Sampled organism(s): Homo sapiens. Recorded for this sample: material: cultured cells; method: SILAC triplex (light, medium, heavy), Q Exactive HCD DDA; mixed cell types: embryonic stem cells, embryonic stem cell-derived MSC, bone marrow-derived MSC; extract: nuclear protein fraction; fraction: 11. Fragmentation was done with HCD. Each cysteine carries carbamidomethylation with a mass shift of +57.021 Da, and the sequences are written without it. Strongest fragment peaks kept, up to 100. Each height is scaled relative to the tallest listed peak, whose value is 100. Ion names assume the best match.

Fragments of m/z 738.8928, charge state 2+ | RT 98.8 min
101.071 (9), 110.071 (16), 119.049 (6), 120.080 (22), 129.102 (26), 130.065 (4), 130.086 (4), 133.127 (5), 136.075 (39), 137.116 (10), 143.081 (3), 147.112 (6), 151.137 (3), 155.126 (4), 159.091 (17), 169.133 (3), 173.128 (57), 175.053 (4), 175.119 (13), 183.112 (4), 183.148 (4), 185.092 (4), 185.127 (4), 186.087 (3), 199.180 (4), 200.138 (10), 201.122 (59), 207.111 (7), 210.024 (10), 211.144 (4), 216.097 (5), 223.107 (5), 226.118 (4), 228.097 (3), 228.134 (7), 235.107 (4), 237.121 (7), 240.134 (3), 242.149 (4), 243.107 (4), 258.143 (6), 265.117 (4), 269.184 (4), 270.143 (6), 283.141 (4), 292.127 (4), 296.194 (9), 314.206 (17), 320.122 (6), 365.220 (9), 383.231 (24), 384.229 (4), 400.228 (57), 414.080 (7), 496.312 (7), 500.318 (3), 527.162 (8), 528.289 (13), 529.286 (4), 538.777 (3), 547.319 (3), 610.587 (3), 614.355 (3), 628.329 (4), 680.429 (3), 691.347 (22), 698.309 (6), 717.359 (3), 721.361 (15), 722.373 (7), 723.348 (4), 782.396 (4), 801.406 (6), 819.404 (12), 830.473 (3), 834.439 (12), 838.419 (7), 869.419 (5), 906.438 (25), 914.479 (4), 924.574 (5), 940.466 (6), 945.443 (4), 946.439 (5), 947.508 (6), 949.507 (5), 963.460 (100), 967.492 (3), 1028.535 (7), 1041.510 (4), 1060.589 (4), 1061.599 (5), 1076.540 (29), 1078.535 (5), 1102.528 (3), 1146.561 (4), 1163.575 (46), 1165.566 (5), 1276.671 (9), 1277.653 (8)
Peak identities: y1 +R 175.119; y3 +PQ 400.228; y4 +Q 528.289; y5 +Y 691.347; y6 +Q 819.404; y7 +S 906.438; y8 +G 963.460; y9 +L 1076.540; y9++ 538.777; y10 +S 1163.575; y11 +L 1276.671; b2 +SL 201.122; b3 +L 314.206; b9 949.507; y8-H2O 945.443; y8-NH3 946.439; y10-NH3 1146.561; b2-H2O 183.112; b3-H2O 296.194; b4-H2O 383.231; b5-H2O 496.312; a2 173.128; int(SQ) 216.097; int(QP) 226.118; int(SLG-H2O) 240.134; int(SLG) 258.143; int(QY) 292.127; Q immonium 101.071; Y immonium 136.075
Hits:
1. SLLSLGSQYQPQR, probability 99%
PTMs: none
Matched intensity: 58%
Protein match: Protein-lysine 6-oxidase (LOX, P28300)
Location: 56-68
Neutral mass: 1475.771 Da
Order not fixed by the main ion series: S1-L2, P11-Q12